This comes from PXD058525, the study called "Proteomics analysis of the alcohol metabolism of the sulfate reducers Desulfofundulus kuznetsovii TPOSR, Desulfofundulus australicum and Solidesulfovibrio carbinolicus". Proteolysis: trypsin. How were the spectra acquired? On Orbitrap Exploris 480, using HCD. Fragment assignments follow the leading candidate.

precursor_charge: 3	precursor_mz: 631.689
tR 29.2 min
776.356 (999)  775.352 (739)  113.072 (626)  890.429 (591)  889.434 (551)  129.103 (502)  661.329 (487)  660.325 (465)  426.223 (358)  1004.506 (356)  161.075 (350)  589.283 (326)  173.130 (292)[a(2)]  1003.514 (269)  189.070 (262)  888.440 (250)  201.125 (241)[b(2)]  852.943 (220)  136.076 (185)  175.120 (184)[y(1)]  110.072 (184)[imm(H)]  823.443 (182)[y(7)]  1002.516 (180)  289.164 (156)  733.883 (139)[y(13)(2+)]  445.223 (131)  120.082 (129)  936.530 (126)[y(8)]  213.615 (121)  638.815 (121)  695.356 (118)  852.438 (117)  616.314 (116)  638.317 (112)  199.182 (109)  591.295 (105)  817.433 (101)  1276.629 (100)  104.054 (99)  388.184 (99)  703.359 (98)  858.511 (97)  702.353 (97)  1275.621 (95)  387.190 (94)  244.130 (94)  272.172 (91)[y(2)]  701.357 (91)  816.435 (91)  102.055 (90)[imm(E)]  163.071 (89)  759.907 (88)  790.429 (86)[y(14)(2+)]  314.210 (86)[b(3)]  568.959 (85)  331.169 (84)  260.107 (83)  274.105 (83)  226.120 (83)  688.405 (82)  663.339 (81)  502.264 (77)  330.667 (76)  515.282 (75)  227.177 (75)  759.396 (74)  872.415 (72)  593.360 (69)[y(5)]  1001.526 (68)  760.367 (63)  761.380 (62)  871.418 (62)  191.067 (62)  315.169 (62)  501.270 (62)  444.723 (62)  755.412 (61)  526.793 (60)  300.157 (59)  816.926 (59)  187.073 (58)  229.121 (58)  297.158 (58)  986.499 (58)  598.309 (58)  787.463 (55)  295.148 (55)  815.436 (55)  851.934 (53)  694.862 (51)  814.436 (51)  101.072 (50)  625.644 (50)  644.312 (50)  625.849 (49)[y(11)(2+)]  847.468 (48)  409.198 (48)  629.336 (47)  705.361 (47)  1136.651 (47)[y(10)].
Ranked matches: {"SIILSENSLITEHALPR": "probable, 90%"}
Mods: none; Theoretical neutral mass: 1892.0367 Da; Intensity explained: 12%; Cleavages seen: 10 of 16; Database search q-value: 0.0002; From protein: Sigma-54-dependent Fis family transcriptional regulator (C3Y92_00605, A0A4P6HFU7); Position in protein: 369-385
Probably mixed in: GMADKLSGELLDAYHNR (3+, m/z 630.65): b(2) 189.070, b(3) 260.107, y(2) 289.164, y(3) 426.223, y(4) 589.283, b(6) 616.314, y(5) 660.325, b(8) 760.367, y(6) 775.352, y(7) 888.440, y(8) 1001.526